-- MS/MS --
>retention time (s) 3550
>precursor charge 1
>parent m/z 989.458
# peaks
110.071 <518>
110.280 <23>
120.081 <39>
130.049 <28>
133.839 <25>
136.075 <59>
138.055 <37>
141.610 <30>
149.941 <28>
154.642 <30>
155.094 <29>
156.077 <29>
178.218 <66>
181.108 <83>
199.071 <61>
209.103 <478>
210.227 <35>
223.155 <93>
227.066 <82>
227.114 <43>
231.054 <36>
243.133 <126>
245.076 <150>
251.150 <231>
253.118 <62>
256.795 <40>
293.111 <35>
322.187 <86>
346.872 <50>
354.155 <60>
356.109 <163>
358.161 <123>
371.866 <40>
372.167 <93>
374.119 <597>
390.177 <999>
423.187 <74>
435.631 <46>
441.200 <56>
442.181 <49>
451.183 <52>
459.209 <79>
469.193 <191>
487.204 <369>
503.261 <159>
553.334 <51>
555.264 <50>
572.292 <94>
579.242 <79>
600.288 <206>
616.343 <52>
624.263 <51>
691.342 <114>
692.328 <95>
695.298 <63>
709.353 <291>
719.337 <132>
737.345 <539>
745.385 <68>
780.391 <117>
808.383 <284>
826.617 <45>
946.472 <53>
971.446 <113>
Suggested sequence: EDELLHAY
Assignment confidence: 0.99
Formula: C44H64N10O16; Monoisotopic mass: 988.4502 Da; Bond coverage: 6 of 7; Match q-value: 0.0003; Residues whose order the peaks leave open: E1-D2
Assignments:
- 253.12: y2+
- 390.18: y3+
- 503.26: y4+
- 616.34: y5+
- 745.39: y6+
- 245.08: b2+
- 374.12: b3+
- 487.20: b4+
- 600.29: b5+
- 737.35: b6+
- 808.38: b7+
- 372.17: y3-H2O+
- 469.19: b4-H2O+
- 719.34: b6-H2O+
- 459.21: a4+
- 572.29: a5+
- 709.35: a6+
- 780.39: a7+
- 971.45: precursor-H2O+
- 181.11: int HA-CO
- 209.10: int HA
- 223.16: int LH-CO
- 243.13: int EL
- 251.15: int LH
- 322.19: int LHA
- 358.16: int DEL
- 110.07: Imm-H
- 136.08: Imm-Y

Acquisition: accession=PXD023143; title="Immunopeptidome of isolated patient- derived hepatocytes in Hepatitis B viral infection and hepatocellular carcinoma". This one is from Homo sapiens. Sample conditions: extract: HLA-I bound peptides (immunoprecipitation). Digestion enzyme: none used. MS instrument: Orbitrap Fusion Lumos | fragmentation: HCD.